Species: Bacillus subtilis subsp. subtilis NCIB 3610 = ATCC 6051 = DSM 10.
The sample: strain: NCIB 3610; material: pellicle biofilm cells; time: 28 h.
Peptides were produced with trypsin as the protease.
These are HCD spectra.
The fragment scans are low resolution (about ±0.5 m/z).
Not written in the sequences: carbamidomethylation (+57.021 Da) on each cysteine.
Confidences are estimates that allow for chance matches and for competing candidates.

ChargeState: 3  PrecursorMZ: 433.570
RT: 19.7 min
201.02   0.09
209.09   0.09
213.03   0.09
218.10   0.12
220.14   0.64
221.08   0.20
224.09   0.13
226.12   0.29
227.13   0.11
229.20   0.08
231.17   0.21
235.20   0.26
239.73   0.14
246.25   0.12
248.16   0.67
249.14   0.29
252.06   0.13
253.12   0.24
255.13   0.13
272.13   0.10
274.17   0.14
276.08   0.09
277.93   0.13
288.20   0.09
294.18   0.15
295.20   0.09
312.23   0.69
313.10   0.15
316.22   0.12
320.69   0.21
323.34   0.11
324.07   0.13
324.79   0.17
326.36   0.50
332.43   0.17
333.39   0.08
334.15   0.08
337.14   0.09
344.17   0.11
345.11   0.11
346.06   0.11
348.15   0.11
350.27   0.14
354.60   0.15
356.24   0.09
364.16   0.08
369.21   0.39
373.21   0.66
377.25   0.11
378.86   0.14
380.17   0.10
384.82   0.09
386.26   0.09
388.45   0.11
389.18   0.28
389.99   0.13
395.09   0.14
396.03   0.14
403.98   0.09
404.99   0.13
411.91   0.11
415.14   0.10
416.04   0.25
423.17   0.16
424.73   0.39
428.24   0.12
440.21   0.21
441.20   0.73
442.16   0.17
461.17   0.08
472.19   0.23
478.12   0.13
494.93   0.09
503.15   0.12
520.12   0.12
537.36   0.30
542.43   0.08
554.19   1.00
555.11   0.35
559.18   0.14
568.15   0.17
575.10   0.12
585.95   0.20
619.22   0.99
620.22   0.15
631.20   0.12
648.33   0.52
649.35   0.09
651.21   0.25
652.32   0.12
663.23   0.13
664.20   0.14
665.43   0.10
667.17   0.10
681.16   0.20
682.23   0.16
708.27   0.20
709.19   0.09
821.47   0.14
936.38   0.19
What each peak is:
| m/z | ion |
|---|---|
| 312.23 | y2 +HR |
| 441.20 | y3 +E |
| 554.19 | y4 +L |
| 326.36 | y5++ +P |
| 708.27 | y6 +G |
| 821.47 | y7 +L |
| 936.38 | y8 +D |
| 537.36 | y9++ +H |
| 585.95 | y10++ +P |
| 226.12 | b2 +KP |
| 478.12 | b4 +HD |
| 239.73 | b4++ |
| 648.33 | b6 +LG |
| 324.79 | b6++ |
| 373.21 | b7++ +P |
| 294.18 | y2-H2O |
| 423.17 | y3-H2O |
| 209.09 | b2-NH3 |
| 461.17 | b4-NH3 |
| 442.16 | y3 M+1 |
| 555.11 | y4 M+1 |
| 649.35 | b6 M+1 |
| 709.19 | y6 M+1 |
Proposed peptides:
  KPHDLGPLEHR, 99%
PTMs: none
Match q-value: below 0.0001
Precursor neutral mass: 1297.688 Da
Stretches of unproven order: H10-R11